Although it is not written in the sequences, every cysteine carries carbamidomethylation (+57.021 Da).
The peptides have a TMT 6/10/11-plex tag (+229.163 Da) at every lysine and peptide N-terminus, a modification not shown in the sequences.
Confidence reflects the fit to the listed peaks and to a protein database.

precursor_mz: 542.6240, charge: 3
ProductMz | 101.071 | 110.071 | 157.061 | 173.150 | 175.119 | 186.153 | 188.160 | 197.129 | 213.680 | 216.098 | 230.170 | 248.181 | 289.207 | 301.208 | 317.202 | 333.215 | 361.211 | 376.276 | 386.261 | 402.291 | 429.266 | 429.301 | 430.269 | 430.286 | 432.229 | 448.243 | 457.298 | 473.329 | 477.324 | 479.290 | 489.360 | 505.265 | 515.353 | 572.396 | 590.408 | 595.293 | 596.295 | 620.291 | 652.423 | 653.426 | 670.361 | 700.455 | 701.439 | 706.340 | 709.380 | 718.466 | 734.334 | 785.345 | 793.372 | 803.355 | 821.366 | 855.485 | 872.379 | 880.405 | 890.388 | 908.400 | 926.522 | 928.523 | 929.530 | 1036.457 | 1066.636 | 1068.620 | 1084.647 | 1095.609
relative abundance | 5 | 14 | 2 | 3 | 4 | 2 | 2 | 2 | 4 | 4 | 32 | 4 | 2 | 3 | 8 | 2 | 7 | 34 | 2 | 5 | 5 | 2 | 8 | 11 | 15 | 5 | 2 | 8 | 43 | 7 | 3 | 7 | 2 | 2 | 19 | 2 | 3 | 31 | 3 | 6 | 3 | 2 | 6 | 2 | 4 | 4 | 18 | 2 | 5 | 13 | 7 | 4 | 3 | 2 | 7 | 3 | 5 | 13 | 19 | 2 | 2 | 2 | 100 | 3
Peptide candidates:
1) MSGDNSSQLTK [confident, 99%]
Calculated monoisotopic mass: 1624.8496 Da
Mass error: +0.3 ppm
Intensity explained: 47%
Source protein: CAP-Gly domain-containing linker protein 1 (CLIP1, P30622)
Precursor neutral mass: 1624.850 Da
What each peak is:
- 101.071: Q immonium
- 230.170: tag ion
- 333.215: a1+
- 361.211: b1+
- 376.276: y1+
- 448.243: b2+
- 477.324: y2+
- 505.265: b3+
- 572.396: y3-H2O+
- 590.408: y3+
- 620.291: b4+
- 700.455: y4-H2O+
- 701.439: y4-NH3+
- 706.340: a5+
- 718.466: y4+
- 734.334: b5+
- 793.372: a6+
- 803.355: b6-H2O+
- 821.366: b6+
- 880.405: a7+
- 890.388: b7-H2O+
- 908.400: b7+
- 1036.457: b8+

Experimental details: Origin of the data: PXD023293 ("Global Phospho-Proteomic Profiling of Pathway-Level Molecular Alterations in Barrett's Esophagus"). The sample was sourced from Homo sapiens. Sample details: material: esophageal biopsy; multiplexed: Barrett's esophagus, paired adjacent normal and non-Barrett's control biopsies. Proteins were proteolysed with trypsin. Spectrometer: Q Exactive HF-X. Charge deconvolution was applied to those fragments whose charge was readable.